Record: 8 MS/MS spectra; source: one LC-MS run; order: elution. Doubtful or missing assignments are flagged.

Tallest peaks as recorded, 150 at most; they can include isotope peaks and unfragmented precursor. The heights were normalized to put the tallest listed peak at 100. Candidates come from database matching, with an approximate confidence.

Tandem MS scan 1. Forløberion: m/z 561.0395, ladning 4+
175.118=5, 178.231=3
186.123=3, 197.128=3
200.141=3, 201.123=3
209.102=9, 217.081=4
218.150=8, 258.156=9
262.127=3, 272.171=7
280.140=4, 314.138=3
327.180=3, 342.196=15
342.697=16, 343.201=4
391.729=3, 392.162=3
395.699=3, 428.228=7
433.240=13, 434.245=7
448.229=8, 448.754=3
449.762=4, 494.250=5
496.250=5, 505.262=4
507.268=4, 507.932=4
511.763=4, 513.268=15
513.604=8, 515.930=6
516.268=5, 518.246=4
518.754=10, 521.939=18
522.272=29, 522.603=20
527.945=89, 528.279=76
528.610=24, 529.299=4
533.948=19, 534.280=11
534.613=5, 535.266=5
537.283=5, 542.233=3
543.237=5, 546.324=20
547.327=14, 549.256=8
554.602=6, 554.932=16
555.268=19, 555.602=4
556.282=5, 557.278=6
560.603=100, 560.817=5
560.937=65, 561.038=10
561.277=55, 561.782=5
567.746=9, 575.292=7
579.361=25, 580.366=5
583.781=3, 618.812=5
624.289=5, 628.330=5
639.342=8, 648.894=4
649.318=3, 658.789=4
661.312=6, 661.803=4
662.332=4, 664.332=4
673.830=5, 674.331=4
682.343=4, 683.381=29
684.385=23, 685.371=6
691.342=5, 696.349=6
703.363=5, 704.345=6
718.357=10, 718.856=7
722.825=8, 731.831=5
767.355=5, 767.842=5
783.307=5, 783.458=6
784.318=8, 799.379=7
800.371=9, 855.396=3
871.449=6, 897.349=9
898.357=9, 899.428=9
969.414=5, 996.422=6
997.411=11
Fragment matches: 175.12 (y1+) | 579.36 (y5+) | 662.33 (y11++) | 537.28 (y14+++) | 209.10 (b2+) | 280.14 (b3+) | 448.23 (b5+) | 703.36 (b8+) | 543.24 (b11++) | 554.93 (b16+++) | 262.13 (b3-H2O+) | 494.25 (b11-H3PO4++) | 561.04 (prec++++) | 555.27 (b16+++ 13C) | 555.60 (b16+++ 13C2) | 580.37 (y5+ 13C)
Ranking:
1. HAAPAPSAKSS[Phospho]PSKHQPPPIR (0.45)
2. HAAPAPS[Phospho]AKSSPSKHQPPPIR (0.20)
3. HAAPAPSAKSSPS[Phospho]KHQPPPIR (0.20)
Same sequence; the site is what is uncertain.

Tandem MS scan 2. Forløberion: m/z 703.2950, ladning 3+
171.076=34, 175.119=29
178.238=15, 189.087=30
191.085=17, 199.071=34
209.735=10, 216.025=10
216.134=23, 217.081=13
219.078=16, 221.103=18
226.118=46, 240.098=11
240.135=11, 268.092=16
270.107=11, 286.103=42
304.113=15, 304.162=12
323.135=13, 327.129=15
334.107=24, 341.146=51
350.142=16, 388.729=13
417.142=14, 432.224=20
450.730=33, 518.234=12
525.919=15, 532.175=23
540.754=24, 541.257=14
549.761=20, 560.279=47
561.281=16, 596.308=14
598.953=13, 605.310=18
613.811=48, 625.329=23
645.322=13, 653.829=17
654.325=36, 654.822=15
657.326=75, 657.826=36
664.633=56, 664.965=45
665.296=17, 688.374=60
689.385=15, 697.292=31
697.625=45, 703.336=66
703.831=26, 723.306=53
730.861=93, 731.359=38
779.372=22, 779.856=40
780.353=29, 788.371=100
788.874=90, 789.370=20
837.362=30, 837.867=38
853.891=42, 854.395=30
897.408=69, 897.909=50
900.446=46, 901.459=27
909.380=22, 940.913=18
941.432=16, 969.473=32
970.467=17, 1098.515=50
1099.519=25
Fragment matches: 175.12 (y1+) | 304.16 (y2+) | 432.22 (y3+) | 560.28 (y4+) | 688.37 (y5+) | 900.45 (y7+) | 450.73 (y7++) | 779.86 (y12++) | 837.36 (y13++) | 217.08 (b2+) | 304.11 (b3+) | 969.47 (y8-H3PO4+) | 1098.52 (y9-H3PO4+) | 549.76 (y9-H3PO4++) | 613.81 (y10-H3PO4++) | 657.33 (y11-H3PO4++) | 730.86 (y12-H3PO4++) | 788.37 (y13-H3PO4++) | 853.89 (y14-H3PO4++) | 897.41 (y15-H3PO4++) | 940.91 (y16-H3PO4++) | 199.07 (b2-H2O+) | 286.10 (b3-H2O+) | 417.14 (b4-H2O+) | 532.18 (b5-H2O+) | 189.09 (a2+) | 697.29 (prec-H2O+++) | 697.63 (prec-NH3+++) | 191.09 (int(SM-CO)) | 216.13 (int(SK)) | 219.08 (int(SM)) | 334.11 (int(SMD)) | 561.28 (y4+ 13C) | 657.83 (y11-H3PO4++ 13C) | 731.36 (y12-H3PO4++ 13C) | 780.35 (y12++ 13C) | 788.87 (y13-H3PO4++ 13C) | 789.37 (y13-H3PO4++ 13C2) | 837.87 (y13++ 13C) | 854.40 (y14-H3PO4++ 13C) | 897.91 (y15-H3PO4++ 13C) | 1099.52 (y9-H3PO4+ 13C)
Ranking:
1. ESSMDFSKES[Phospho]PDKQQER (0.99)
Modified residues: phosphorylation on S10
Order taken from the database: E1-S2, F6-S10, P11-D12

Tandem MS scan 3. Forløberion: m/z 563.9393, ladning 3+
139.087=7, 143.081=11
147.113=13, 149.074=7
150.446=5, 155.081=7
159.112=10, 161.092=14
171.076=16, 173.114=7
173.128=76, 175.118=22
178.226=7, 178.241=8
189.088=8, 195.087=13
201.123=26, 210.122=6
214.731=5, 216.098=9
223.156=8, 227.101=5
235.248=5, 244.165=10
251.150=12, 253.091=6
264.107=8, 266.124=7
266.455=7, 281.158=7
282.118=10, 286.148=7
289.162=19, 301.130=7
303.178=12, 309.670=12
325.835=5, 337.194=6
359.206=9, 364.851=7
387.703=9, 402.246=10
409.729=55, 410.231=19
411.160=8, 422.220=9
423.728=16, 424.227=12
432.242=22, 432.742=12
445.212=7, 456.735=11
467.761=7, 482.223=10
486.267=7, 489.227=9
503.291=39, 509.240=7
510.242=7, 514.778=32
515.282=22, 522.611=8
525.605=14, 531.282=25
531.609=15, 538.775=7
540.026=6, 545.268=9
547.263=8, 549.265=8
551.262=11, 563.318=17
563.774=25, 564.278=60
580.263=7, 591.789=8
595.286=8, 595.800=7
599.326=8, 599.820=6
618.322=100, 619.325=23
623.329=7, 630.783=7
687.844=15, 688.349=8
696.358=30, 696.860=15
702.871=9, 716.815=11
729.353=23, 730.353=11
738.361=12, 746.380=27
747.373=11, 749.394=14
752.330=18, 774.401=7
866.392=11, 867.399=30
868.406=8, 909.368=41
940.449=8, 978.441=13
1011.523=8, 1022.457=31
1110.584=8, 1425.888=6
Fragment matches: 175.12 (y1+) | 303.18 (y2+) | 402.25 (y3+) | 503.29 (y4+) | 618.32 (y5+) | 746.38 (y6+) | 422.22 (y7++) | 201.12 (b2+) | 286.15 (y2-NH3+) | 486.27 (y4-NH3+) | 729.35 (y6-NH3+) | 456.74 (y8-H3PO4++) | 1011.52 (y9-H3PO4+) | 1110.58 (y10-H3PO4+) | 696.36 (y13-H3PO4++) | 749.39 (b8-H3PO4+) | 423.73 (b9-H3PO4++) | 545.27 (b11-H3PO4++) | 595.80 (b12-H3PO4++) | 173.13 (a2+) | 531.28 (prec-H3PO4+++) | 264.11 (int(GHS-H2O)) | 282.12 (int(GHS)) | 424.23 (b9-H3PO4++ 13C) | 619.33 (y5+ 13C) | 696.86 (y13-H3PO4++ 13C) | 730.35 (y6-NH3+ 13C)
Ranking:
1. TVGHSVVS[Phospho]PQDTVQR (0.95)
Modified residues: phosphorylation on S8
Order taken from the database: T1-V2, G3-S8

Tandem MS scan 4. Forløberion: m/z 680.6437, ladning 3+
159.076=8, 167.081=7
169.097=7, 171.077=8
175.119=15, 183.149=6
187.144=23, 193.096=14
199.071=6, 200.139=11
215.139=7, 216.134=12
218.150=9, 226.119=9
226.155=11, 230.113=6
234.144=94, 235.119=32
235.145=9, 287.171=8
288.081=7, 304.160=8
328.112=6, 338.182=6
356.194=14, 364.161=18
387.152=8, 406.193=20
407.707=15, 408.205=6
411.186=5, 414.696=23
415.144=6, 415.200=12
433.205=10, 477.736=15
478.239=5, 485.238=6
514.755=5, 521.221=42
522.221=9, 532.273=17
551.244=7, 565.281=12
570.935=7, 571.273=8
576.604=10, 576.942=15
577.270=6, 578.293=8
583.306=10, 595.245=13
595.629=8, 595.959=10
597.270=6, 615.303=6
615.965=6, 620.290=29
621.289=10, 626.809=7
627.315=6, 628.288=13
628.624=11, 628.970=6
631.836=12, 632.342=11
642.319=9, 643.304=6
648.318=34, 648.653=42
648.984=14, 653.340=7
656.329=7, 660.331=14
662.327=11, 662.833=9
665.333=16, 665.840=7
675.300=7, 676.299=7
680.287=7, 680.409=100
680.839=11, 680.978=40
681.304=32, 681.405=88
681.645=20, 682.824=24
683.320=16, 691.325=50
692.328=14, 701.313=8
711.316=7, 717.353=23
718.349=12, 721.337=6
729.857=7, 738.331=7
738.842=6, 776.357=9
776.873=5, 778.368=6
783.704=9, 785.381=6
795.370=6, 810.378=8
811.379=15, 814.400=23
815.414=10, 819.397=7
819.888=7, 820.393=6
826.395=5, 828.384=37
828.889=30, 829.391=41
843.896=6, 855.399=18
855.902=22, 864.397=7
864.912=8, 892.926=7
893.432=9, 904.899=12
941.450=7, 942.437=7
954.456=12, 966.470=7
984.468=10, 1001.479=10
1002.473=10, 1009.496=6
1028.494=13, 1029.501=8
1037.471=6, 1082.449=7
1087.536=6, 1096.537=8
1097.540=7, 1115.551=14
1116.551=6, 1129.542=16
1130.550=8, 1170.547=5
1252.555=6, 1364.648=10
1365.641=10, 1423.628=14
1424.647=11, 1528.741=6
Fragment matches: 175.12 (y1+) | 304.16 (y2+) | 433.21 (y3+) | 532.27 (y4+) | 660.33 (y5+) | 717.35 (y6+) | 814.40 (y7+) | 407.71 (y7++) | 215.14 (b2+) | 578.29 (b5+) | 642.32 (y5-H2O+) | 643.30 (y5-NH3+) | 954.46 (y9-H3PO4+) | 477.74 (y9-H3PO4++) | 1170.55 (y11-H3PO4+) | 1364.65 (y13-H3PO4+) | 682.82 (y13-H3PO4++) | 864.40 (y16-H3PO4++) | 819.89 (b16-H3PO4++) | 187.14 (a2+) | 408.21 (y7++ 13C) | 478.24 (y9-H3PO4++ 13C) | 683.32 (y13-H3PO4++ 13C) | 820.39 (b16-H3PO4++ 13C) | 1365.64 (y13-H3PO4+ 13C)
Ranking:
1. TLPHEPPSEAS[Phospho]PGQVEER (0.98)
Modified residues: phosphorylation on S11
Order taken from the database: T1-L2, P3-E5, P6-S11

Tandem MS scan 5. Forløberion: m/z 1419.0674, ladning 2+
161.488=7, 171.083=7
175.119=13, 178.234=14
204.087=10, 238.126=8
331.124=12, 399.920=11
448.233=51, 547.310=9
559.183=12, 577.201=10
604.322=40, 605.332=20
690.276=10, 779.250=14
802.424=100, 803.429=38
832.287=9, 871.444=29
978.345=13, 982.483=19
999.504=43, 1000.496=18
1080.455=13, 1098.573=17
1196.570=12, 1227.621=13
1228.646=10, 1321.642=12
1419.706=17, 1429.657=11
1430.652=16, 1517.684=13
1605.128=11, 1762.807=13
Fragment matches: 175.12 (y1+) | 448.23 (y3+) | 547.31 (y4+) | 604.32 (y5+) | 802.42 (y7+) | 577.20 (b6+) | 779.25 (b8+) | 978.35 (b10+) | 871.44 (y8-H3PO4+) | 999.50 (y9-H3PO4+) | 1080.46 (y9-NH3+) | 1098.57 (y10-H3PO4+) | 1227.62 (y11-H3PO4+) | 1429.66 (y13-H3PO4+) | 559.18 (b6-H2O+) | 331.12 (int(SDQ)) | 803.43 (y7+ 13C) | 1430.65 (y13-H3PO4+ 13C)
Ranking:
1. MGSDGESDQASGTSSDEVQS[Phospho]PTGVC[Carbamidomethyl]LR (0.99)
Modified residues: phosphorylation on S20 and carbamidomethylation on C25
Order taken from the database: M1-E6, S7-D8, Q9-A10, S11-S20, P21-T22, C25-L26

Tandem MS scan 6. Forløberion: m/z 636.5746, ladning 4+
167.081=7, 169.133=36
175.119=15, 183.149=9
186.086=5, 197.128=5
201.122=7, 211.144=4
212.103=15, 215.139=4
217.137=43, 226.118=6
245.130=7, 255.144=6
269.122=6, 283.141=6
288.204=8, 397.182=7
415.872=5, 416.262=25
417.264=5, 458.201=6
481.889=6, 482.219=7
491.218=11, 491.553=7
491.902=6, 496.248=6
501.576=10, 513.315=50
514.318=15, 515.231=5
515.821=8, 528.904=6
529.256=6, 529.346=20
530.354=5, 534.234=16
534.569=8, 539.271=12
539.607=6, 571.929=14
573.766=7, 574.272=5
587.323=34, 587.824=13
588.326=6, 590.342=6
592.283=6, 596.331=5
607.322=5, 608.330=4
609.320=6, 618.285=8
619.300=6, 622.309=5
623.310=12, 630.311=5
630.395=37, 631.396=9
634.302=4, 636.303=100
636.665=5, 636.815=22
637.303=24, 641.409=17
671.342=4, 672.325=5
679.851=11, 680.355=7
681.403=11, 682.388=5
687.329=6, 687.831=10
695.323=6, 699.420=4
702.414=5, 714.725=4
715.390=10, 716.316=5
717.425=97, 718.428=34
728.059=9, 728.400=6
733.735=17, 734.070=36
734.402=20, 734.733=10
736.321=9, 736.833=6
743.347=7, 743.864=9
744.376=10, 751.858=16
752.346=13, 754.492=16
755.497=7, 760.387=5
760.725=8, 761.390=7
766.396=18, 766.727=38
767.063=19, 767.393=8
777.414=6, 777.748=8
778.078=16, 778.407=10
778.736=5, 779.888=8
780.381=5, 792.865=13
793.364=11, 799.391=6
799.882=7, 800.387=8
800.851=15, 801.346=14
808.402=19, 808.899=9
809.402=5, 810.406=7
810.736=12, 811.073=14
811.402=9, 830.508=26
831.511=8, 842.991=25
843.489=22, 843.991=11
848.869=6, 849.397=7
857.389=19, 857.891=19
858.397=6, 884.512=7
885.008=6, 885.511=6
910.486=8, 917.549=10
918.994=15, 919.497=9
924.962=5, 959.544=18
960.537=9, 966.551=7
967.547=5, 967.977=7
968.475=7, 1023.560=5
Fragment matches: 175.12 (y1+) | 288.20 (y2+) | 416.26 (y3+) | 529.35 (y4+) | 630.40 (y5+) | 717.43 (y6+) | 830.51 (y7+) | 959.54 (y8+) | 967.98 (y17++) | 810.74 (y22+++) | 211.14 (b2+) | 792.87 (b15++) | 857.39 (b16++) | 571.93 (b16+++) | 699.42 (y6-H2O+) | 918.99 (y17-H3PO4++) | 630.31 (b13-H3PO4++) | 679.85 (b14-H3PO4++) | 808.40 (b16-H3PO4++) | 848.87 (b16-NH3++) | 183.15 (a2+) | 283.14 (int(PNA)) | 397.18 (int(PNAN)) | 496.25 (int(PNANV)) | 417.26 (y3+ 13C) | 530.35 (y4+ 13C) | 631.40 (y5+ 13C) | 680.36 (b14-H3PO4++ 13C) | 718.43 (y6+ 13C) | 793.36 (b15++ 13C) | 808.90 (b16-H3PO4++ 13C) | 809.40 (b16-H3PO4++ 13C2) | 811.07 (y22+++ 13C) | 811.40 (y22+++ 13C2) | 831.51 (y7+ 13C) | 857.89 (b16++ 13C) | 858.40 (b16++ 13C2) | 919.50 (y17-H3PO4++ 13C) | 968.48 (y17++ 13C)
Ranking:
1. IPNANVS[Phospho]GSHRGSVQELSTIQIR (0.45)
2. IPNANVSGSHRGS[Phospho]VQELSTIQIR (0.25)
3. IPNANVSGS[Phospho]HRGSVQELSTIQIR (0.25)
Same sequence; the site is what is uncertain.

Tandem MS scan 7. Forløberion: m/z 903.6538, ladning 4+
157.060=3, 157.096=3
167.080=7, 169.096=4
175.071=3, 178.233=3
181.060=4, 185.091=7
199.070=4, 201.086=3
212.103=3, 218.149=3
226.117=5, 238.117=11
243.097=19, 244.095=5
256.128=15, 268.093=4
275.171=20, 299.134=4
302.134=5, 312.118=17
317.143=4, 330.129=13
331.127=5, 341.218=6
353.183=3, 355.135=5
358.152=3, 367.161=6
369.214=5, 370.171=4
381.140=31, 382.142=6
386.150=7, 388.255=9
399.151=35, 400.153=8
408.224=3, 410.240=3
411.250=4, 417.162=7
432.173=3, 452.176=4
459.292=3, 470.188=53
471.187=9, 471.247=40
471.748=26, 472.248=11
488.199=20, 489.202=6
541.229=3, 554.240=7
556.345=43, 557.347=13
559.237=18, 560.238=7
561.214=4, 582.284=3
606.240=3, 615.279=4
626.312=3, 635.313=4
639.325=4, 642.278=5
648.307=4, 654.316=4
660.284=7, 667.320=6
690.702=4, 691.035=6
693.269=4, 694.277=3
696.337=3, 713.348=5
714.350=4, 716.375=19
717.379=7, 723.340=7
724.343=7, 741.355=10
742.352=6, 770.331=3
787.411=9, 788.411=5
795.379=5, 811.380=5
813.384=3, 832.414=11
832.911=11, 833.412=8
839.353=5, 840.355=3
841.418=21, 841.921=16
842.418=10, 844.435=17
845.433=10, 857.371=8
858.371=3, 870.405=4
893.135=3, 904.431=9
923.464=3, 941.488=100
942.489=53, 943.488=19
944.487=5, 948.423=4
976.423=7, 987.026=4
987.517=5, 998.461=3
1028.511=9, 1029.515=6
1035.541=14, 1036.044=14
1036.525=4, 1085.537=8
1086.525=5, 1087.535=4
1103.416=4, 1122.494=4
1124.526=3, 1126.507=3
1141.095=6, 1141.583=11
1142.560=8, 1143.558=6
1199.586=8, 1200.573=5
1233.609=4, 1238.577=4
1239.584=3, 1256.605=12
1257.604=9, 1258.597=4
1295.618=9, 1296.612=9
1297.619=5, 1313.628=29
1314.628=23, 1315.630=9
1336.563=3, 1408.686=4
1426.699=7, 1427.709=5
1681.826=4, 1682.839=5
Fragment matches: 218.15 (y2+) | 275.17 (y3+) | 388.26 (y4+) | 459.29 (y5+) | 556.35 (y6+) | 716.38 (y7+) | 787.41 (y8+) | 844.44 (y9+) | 941.49 (y10+) | 471.25 (y10++) | 1028.51 (y11+) | 1085.54 (y12+) | 1142.56 (y13+) | 1199.59 (y14+) | 1256.61 (y15+) | 1313.63 (y16+) | 1426.70 (y17+) | 1681.83 (y20+) | 841.42 (y20++) | 243.10 (b2+) | 330.13 (b3+) | 417.16 (b4+) | 488.20 (b5+) | 559.24 (b6+) | 660.28 (b7+) | 1295.62 (y16-H2O+) | 648.31 (y16-H2O++) | 832.41 (y20-H2O++) | 312.12 (b3-H2O+) | 399.15 (b4-H2O+) | 470.19 (b5-H2O+) | 541.23 (b6-H2O+) | 642.28 (b7-H2O+) | 770.33 (b8-H2O+) | 857.37 (b9-H3PO4+) | 302.13 (a3+) | 157.06 (int(SS-H2O)) | 157.10 (int(PS-CO)) | 167.08 (int(PS-H2O)) | 169.10 (int(PA)) | 175.07 (int(SS)) | 185.09 (int(PS)) | 201.09 (int(AE)) | 226.12 (int(PGA)) | 238.12 (int(PSA-H2O)) | 256.13 (int(PSA)) | 299.13 (int(GGSP)) | 317.14 (int(SSAA)) | 369.21 (int(PSAL)) | 386.15 (int(PGAC[Carbamidomethyl])) | 410.24 (int(PALGA)) | 554.24 (int(PGAC[Carbamidomethyl]PA)) | 400.15 (b4-H2O+ 13C) | 471.19 (b5-H2O+ 13C) | 471.75 (y10++ 13C) | 472.25 (y10++ 13C2) | 489.20 (b5+ 13C) | 557.35 (y6+ 13C) | 560.24 (b6+ 13C) | 717.38 (y7+ 13C) | 788.41 (y8+ 13C) | 832.91 (y20-H2O++ 13C) | 833.41 (y20-H2O++ 13C2) | 841.92 (y20++ 13C) | 842.42 (y20++ 13C2) | 845.43 (y9+ 13C) | 858.37 (b9-H3PO4+ 13C) | 942.49 (y10+ 13C) | 943.49 (y10+ 13C2) | 944.49 (y10+ 13C3) | 1029.52 (y11+ 13C) | 1143.56 (y13+ 13C) | 1257.60 (y15+ 13C) | 1258.60 (y15+ 13C2) | 1296.61 (y16-H2O+ 13C) | 1297.62 (y16-H2O+ 13C2) | 1314.63 (y16+ 13C) | 1315.63 (y16+ 13C2) | 1427.71 (y17+ 13C) | 1682.84 (y20+ 13C)
Ranking:
1. [Acetyl]-AESSAATQS[Phospho]PSVSSSSSGAEPSALGGGGGSPGAC[Carbamidomethyl]PALGAK (0.75)
2. [Acetyl]-AESSAATQSPS[Phospho]VSSSSSGAEPSALGGGGGSPGAC[Carbamidomethyl]PALGAK (0.05)
Same sequence; the site is what is uncertain.

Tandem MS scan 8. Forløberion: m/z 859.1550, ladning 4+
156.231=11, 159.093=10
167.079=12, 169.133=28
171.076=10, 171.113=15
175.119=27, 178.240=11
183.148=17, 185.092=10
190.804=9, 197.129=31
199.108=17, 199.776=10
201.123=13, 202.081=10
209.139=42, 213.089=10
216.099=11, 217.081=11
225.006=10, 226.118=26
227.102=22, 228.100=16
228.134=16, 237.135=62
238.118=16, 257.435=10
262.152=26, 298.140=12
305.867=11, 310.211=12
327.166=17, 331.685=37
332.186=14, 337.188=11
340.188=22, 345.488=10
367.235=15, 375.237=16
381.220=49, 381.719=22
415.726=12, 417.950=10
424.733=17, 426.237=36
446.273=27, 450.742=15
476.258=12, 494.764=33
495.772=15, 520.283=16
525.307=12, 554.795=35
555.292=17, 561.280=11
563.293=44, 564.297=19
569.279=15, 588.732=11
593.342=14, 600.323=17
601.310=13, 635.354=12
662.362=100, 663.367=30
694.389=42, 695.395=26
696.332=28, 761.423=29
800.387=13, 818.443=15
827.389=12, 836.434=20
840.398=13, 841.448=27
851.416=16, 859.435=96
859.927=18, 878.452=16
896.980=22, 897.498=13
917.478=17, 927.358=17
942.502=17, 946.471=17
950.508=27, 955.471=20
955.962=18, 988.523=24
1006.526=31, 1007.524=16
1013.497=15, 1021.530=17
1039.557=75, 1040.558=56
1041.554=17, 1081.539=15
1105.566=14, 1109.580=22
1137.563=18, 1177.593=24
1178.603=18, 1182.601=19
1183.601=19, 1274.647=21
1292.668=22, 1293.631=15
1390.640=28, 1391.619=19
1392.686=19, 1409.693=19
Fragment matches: 175.12 (y1+) | 262.15 (y2+) | 375.24 (y3+) | 446.27 (y4+) | 593.34 (y5+) | 694.39 (y6+) | 841.45 (y7+) | 942.50 (y8+) | 1039.56 (y9+) | 520.28 (y9++) | 1390.64 (y12+) | 237.14 (b2+) | 563.29 (b6+) | 662.36 (b7+) | 331.69 (b7++) | 761.42 (b8+) | 381.22 (b8++) | 424.73 (b9++) | 1006.53 (b11+) | 1137.56 (b12+) | 569.28 (b12++) | 1409.69 (b15+) | 1021.53 (y9-H2O+) | 554.80 (y10-H3PO4++) | 1292.67 (y12-H3PO4+) | 415.73 (b9-H2O++) | 917.48 (b10-H2O+) | 988.52 (b11-H2O+) | 494.76 (b11-H2O++) | 696.33 (b15-H2O++) | 209.14 (a2+) | 1109.58 (a12+) | 167.08 (int(PS-H2O)) | 169.13 (int(VP-CO)) | 171.11 (int(AV)) | 185.09 (int(PS)) | 197.13 (int(VP)) | 199.11 (int(PT)) | 201.12 (int(LS)) | 202.08 (int(NS)) | 310.21 (int(PVL)) | 327.17 (int(PASA)) | 367.24 (int(PVLG)) | 426.24 (int(PASAV)) | 525.31 (int(PASAVV)) | 332.19 (b7++ 13C) | 381.72 (b8++ 13C) | 555.29 (y10-H3PO4++ 13C) | 564.30 (b6+ 13C) | 663.37 (b7+ 13C) | 695.40 (y6+ 13C) | 1007.52 (b11+ 13C) | 1040.56 (y9+ 13C) | 1041.55 (y9+ 13C2)
Ranking:
1. HVPASAVVSSAMNSAPVLGTS[Phospho]PSS[Phospho]PTFTFALSR (0.75)
2. HVPASAVVSSAMNS[Phospho]APVLGTSPSS[Phospho]PTFTFALSR (0.10)
3. HVPASAVVSSAMNSAPVLGT[Phospho]SPSS[Phospho]PTFTFALSR (0.10)
Same sequence; the site is what is uncertain.

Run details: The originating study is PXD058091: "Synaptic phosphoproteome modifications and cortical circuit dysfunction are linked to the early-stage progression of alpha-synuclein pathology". This one is from Mus musculus. Experimental condition: strain: C57; material: sensorimotor cortex homogenate; treatment: alpha-synuclein preformed fibrils; time: 3 months post-injection; extract: phosphopeptide enrichment (PolyMAC). Proteins were cut into peptides with trypsin. Setup: Orbitrap Fusion Lumos, HCD.